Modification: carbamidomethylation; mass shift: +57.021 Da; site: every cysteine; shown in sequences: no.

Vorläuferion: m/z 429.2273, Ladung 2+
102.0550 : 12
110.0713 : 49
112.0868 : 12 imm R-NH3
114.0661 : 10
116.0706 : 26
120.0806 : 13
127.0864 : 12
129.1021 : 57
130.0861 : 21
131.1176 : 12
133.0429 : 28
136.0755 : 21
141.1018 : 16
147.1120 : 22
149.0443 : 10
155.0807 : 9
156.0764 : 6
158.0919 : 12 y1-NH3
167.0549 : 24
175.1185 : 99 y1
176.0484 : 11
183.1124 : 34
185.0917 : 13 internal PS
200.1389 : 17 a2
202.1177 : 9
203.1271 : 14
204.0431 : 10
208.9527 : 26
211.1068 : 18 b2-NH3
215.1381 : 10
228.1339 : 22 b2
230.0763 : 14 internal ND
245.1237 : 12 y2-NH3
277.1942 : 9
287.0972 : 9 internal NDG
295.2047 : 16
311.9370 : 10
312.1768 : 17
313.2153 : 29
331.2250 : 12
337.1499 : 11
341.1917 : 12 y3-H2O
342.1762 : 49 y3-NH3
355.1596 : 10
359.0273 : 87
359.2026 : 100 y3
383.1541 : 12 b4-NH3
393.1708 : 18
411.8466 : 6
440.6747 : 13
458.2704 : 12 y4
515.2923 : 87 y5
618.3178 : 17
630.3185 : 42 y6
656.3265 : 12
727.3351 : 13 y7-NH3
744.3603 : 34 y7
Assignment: LNDGVPSR 99%
Elemental formula: C35H60N12O13 | Precursor mass error: -0.3 ppm | Explained intensity: 45% | Bonds covered: 6 of 7 | Neutral mass: 856.440 Da | Residues whose order the peaks leave open: P6-S7

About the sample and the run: Biological source: Rattus norvegicus. Experimental condition: method: nanoLC-MS/MS, data-dependent acquisition, label-free. Proteins were digested with trypsin.